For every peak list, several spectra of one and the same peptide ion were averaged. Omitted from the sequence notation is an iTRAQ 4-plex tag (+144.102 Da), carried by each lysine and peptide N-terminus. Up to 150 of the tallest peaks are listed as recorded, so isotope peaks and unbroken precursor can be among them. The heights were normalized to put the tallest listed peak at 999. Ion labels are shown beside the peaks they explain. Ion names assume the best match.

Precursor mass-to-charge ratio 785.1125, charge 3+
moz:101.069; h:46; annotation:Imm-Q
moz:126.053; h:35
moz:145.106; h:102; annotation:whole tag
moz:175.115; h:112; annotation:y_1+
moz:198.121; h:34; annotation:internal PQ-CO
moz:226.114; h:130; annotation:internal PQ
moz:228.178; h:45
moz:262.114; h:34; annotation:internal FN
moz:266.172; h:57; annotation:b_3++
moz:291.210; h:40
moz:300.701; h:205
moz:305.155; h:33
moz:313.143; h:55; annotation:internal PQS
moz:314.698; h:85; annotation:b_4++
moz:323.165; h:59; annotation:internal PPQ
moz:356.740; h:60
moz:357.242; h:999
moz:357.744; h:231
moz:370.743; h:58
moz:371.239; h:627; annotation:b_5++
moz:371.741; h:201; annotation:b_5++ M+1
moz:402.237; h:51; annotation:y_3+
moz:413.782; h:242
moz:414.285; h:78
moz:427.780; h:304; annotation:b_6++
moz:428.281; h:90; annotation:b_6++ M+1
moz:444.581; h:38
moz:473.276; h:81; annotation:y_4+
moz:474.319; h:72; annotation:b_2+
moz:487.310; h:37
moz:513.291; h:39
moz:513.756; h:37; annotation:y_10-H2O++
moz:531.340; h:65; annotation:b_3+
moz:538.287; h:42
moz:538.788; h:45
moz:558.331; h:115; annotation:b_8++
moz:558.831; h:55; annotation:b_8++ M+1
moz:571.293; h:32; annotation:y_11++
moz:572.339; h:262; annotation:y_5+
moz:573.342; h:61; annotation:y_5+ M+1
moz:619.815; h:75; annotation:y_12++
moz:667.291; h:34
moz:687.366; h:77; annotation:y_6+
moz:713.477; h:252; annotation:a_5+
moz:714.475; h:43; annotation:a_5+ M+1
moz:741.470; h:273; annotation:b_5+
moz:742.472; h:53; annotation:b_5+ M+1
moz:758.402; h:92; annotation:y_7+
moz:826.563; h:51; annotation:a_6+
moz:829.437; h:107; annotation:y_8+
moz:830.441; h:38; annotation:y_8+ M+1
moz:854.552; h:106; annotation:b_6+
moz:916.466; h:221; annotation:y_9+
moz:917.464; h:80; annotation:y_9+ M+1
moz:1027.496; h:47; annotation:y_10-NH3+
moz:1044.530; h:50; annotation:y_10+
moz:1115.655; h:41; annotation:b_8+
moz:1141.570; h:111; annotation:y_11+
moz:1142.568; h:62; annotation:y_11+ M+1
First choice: GKGPIIFNPPQSAADVAQVR, 0.99
Elemental formula: C100[13C]6H173N29[15N]2O29
Theoretical neutral mass: 2352.3157 Da
Bond coverage: 16 of 19
From protein: Uroporphyrinogen decarboxylase 2, chloroplastic (HEME2, O22886)

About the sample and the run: The specimen is from Arabidopsis thaliana. Tandem mass spectra were obtained by HCD.